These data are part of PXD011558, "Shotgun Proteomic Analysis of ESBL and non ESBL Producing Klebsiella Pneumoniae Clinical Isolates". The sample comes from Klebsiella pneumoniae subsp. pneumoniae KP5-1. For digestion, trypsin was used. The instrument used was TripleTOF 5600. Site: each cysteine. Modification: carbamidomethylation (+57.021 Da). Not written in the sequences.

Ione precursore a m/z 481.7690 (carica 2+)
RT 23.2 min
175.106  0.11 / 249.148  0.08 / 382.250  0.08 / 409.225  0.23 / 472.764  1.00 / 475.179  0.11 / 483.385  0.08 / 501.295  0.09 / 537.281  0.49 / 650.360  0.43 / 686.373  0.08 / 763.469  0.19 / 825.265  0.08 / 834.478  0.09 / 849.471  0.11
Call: QALLQAYR, probability 99%
Elemental formula: C43H71N13O12
Theoretical neutral mass: 961.5345 Da
Error: -11.5 ppm
Bond coverage: 5 of 7
Peak labels: 409.23 y3, 472.76 parent-H2O^2+, 537.28 y4, 650.36 y5, 763.47 y6, 834.48 y7